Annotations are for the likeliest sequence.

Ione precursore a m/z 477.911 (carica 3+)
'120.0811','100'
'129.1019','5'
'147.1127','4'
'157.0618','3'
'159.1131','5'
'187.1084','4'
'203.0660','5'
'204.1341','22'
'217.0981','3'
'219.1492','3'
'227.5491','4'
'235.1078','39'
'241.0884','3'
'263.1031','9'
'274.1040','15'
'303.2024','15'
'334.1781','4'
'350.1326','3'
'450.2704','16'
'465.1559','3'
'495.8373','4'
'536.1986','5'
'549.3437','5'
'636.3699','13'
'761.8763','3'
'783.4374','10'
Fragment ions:
147.1127: y1
204.1341: y2
303.2024: y3
450.2704: y4
549.3437: y5
636.3699: y6
783.4374: y7
263.1031: b2
350.1326: b3
465.1559: b4
536.1986: b5
129.1019: y1-H2O
187.1084: y2-NH3
235.1078: a2
203.0660: SD internal
274.1040: SDA internal
334.1781: FSV internal
120.0811: F immonium
Candidate: DFSDALFSVFVGK, probability 99%
PTMs: none
Chemical formula: C68H98N14O20
Monoisotopic mass: 1430.7082 Da
Matched intensity: 91%
Cleavages seen: 11 of 12
Neutral mass: 1430.711 Da
Order taken from the database: D1-F2

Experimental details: Sample from Myxococcus xanthus DK 1622. Experimental condition: strain: DK1622 derivative. Protease: trypsin. The experiment used Q Exactive as its mass spectrometer.